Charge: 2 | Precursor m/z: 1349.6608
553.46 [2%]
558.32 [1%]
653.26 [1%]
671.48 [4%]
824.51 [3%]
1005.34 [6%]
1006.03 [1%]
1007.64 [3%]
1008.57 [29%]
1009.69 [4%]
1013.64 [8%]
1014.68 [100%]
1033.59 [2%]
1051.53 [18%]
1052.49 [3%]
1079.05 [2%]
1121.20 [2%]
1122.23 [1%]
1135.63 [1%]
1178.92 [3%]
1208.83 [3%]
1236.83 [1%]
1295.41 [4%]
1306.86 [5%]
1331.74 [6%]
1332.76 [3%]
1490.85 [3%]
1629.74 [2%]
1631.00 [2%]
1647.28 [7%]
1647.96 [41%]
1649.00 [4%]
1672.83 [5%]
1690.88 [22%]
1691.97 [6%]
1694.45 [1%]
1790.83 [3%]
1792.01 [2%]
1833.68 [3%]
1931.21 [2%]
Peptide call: LLDSLEPPGEPGPSTSIPENDTVDGR(+6)
Match confidence: 90%
Chemical formula: C108[13C]6H182N30O45
Monoisotopic mass: 2697.3077 Da
Precursor mass error: -0.2 ppm
Protein's organism: Mus musculus
Precursor neutral mass: 2697.307 Da
Order not shown by the fragments: L1-E6, P8-E10, P11-T15, S16-I17, P18-D21, T22-R26
Fragment ions: 553.46 (y5); 1008.57 (y9); 1208.83 (y11 +SI); 1647.96 (y16); 824.51 (y16^2); 1931.21 (y19 +PGE); 1014.68 (y20^2 +P); 671.48 (b6); 1051.53 (b10); 1490.85 (b15); 1690.88 (b17 +SI); 1629.74 (y16-H2O); 1033.59 (b10-H2O); 1672.83 (b17-H2O); 1009.69 (y9 13C); 1052.49 (b10 13C); 1649.00 (y16 13C); 1691.97 (b17 13C)

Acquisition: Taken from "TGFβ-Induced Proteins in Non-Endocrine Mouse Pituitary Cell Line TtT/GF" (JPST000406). The biological source of the sample is Mus musculus. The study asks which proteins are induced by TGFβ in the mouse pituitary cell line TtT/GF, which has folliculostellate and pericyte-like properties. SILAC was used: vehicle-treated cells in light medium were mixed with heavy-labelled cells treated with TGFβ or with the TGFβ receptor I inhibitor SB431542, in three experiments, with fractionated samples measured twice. The sample: strain: TtT/GF; material: cultured cells; silac mix: vehicle (light) and TGFβ (heavy); fraction: fraction 1. Protease: trypsin. Acquisition was done on LTQ Orbitrap. Fragment masses are of low resolution, good to about 0.5 m/z.